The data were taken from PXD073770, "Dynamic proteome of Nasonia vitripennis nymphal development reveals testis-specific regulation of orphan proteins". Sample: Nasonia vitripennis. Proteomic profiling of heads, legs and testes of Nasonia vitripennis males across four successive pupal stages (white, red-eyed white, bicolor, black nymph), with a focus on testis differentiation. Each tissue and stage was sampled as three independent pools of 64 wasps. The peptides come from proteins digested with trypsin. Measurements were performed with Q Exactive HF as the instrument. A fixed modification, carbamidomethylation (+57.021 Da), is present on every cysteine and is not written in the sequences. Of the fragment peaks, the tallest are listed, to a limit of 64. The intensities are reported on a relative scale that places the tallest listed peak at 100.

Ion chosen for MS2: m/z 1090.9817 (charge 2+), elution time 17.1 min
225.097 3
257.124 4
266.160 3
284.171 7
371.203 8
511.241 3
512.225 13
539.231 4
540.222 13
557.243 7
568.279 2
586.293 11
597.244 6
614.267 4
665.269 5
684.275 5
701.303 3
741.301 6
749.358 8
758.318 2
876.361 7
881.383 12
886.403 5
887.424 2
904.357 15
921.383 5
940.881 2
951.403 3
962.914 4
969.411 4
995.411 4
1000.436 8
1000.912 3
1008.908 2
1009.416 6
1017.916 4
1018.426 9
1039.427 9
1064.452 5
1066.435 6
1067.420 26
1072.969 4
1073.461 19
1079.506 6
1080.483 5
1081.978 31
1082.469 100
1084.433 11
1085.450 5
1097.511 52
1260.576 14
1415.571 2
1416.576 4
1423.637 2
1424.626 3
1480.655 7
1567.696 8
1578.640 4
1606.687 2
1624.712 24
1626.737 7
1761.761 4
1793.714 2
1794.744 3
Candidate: QGAYHGSGYYPGGHYSQSHK - 0.99
Theoretical neutral mass: 2179.9460 Da; Precursor error: +1.3 ppm; Bonds covered: 14 of 19; From protein: Uncharacterized protein (A0A7M7G0T6); Residues: 793-812; Protein's organism: Nasonia vitripennis; Measured neutral mass: 2179.949 Da; Order not shown by the fragments: Q1-A3, P11-G13, S16-Q17
Identified fragments: y2+ (284.171) | y3+ (371.203) | y5+ (586.293) | y6+ (749.358) | y7+ (886.403) | y10+ (1097.511) | y11+ (1260.576) | y12+ (1423.637) | y13+ (1480.655) | y14+ (1567.696) | y15+ (1624.712) | y16+ (1761.761) | y16++ (881.383) | y17++ (962.914) | b3+ (257.124) | b5+ (557.243) | b6+ (614.267) | b7+ (701.303) | b8+ (758.318) | b9+ (921.383) | b10+ (1084.433) | b19++ (1017.916) | y2-H2O+ (266.160) | y5-H2O+ (568.279) | y10-H2O+ (1079.506) | y10-NH3+ (1080.483) | y15-H2O+ (1606.687) | y19-NH3++ (1018.426) | b5-H2O+ (539.231) | b5-NH3+ (540.222) | b6-NH3+ (597.244) | b7-NH3+ (684.275) | b8-NH3+ (741.301) | b9-NH3+ (904.357) | b10-H2O+ (1066.435) | b10-NH3+ (1067.420) | b14-NH3+ (1415.571) | b15-NH3+ (1578.640) | b17-NH3+ (1793.714) | b18-NH3++ (940.881) | b19-H2O++ (1008.908) | b19-NH3++ (1009.416) | precursor-H2O++ (1081.978) | precursor-NH3++ (1082.469) | SH internal (225.097) | PGGHY internal (512.225)